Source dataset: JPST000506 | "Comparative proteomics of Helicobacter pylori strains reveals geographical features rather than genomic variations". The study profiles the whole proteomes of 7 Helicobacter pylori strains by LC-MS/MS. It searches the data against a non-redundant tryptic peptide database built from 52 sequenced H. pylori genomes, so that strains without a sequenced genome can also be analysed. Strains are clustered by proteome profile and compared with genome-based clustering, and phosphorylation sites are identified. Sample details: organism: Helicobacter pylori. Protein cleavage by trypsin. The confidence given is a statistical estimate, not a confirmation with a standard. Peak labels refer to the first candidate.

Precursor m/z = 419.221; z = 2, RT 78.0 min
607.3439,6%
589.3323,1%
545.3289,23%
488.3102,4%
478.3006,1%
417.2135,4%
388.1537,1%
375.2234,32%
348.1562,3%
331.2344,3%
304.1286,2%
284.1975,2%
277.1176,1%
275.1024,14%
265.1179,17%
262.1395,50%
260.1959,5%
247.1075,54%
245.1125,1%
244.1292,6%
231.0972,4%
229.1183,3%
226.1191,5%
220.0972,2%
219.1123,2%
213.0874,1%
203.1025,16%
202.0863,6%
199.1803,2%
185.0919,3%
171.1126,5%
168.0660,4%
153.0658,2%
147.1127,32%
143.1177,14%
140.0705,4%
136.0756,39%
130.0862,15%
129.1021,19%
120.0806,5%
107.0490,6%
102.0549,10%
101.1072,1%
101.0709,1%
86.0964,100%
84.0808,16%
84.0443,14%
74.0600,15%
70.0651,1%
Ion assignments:
a1: 74.0600
E-H2O immonium: 84.0443
K-NH3 immonium: 84.0808
L/I immonium: 86.0964
K immonium: 101.1072
E immonium: 102.0549
F immonium: 120.0806
y1-H2O: 129.1021
y1-NH3: 130.0862
y1: 147.1127
a2: 203.1025
b2-H2O: 213.0874
b2: 231.0972
y2: 260.1959
y3: 331.2344
int EFA: 348.1562
y4: 478.3006
y5-H2O: 589.3323
y5: 607.3439
Suggested sequence: TEEFALK, probability 90%
Theoretical neutral mass: 836.4280 Da
Backbone bonds with an ion: 5 of 6
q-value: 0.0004
Protein's organism: Helicobacter pylori
Observed mass: 836.427 Da
Residues the ladder does not order: T1-E2